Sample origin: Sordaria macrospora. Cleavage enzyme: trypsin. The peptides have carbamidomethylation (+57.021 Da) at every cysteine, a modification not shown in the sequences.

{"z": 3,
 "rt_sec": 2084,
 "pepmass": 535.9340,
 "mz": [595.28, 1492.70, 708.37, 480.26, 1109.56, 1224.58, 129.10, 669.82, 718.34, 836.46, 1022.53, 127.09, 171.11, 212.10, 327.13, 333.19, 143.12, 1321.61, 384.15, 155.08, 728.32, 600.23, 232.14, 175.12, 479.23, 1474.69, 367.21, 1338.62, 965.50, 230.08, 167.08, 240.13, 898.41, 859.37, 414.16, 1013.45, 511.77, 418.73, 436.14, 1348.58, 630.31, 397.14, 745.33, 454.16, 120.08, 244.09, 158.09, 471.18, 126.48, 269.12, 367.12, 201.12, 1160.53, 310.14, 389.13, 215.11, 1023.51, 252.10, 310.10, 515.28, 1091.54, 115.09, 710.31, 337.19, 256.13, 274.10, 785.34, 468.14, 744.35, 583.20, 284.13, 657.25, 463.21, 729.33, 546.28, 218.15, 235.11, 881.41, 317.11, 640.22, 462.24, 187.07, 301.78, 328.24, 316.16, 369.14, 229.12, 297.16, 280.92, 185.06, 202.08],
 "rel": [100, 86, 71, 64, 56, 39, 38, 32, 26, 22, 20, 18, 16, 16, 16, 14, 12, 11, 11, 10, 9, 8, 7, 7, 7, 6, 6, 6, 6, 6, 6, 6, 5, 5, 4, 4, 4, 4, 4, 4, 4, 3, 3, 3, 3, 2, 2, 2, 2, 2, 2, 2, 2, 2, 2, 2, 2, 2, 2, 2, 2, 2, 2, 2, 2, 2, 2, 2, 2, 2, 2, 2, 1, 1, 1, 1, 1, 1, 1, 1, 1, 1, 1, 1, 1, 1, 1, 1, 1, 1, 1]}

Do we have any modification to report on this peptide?
Modifications to report: none.

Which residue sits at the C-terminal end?
Arginine, symbol R.

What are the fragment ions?
120.08: imm. F
127.09: int. GP-CO
143.12: a2
155.08: int. GP
158.09: y1-NH3
171.11: b2
175.12: y1
187.07: int. GE
201.12: int. ID-CO
202.08: int. ND-CO
212.10: int. PN
215.11: y2-NH3
229.12: int. ID
230.08: int. ND
232.14: y2
269.12: int. GPN
274.10: int. SGE
316.16: y3-NH3
317.11: int. NDS
327.13: int. PND
333.19: y3
384.15: int. GPND
389.13: int. DSGE
414.16: int. PNDS
418.73: y7++
462.24: y4-H2O
471.18: int. PNDSG
479.23: y13+++
480.26: y4
511.77: y9++
546.28: y10-H2O++
595.28: y5
600.23: int. PNDSGE
669.82: y12++
708.37: y6
718.34: y13++
836.46: y7
881.41: b9-NH3
965.50: y8
1022.53: y9
1091.54: y10-H2O
1109.56: y10
1224.58: y11
1321.61: y12-NH3
1338.62: y12
1474.69: y14-H2O
1492.70: y14

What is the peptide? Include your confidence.
LGPNDSGEKIDFTGR
P(correct): 99%